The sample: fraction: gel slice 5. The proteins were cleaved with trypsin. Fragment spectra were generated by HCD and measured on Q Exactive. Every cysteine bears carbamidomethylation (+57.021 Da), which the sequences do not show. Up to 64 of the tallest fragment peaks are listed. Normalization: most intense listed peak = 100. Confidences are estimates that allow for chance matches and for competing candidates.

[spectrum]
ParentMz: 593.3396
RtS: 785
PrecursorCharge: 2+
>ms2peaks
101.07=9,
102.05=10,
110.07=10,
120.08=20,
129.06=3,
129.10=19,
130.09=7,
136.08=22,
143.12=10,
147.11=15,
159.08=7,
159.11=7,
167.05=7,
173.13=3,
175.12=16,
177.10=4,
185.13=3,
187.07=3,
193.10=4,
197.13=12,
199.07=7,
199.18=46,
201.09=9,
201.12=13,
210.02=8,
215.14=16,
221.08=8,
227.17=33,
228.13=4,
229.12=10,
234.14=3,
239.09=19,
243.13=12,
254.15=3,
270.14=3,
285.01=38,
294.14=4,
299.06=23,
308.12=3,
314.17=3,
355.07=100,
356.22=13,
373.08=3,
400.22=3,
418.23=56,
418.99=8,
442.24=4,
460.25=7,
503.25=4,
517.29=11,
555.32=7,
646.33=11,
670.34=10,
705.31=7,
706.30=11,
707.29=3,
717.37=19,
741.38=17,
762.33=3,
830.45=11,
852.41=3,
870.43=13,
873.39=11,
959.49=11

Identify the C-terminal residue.
Lysine, i.e. K.

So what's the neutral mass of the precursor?
1184.665 Da, i.e. (m/z − 1.00728) × 2.

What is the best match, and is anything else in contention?
LLEIAQ[+0.9840]VPSSK
Confidence: firm, 99%

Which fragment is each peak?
{"418.23": "y4", "199.18": "a2", "227.17": "b2", "717.37": "y7", "129.10": "y1-18", "147.11": "y1", "356.22": "b3", "517.29": "y5", "646.33": "y6", "959.49": "y9", "830.45": "y8", "102.05": "E immonium", "130.09": "y1-17", "314.17": "internal EIA", "234.14": "y2", "400.22": "y4-18"}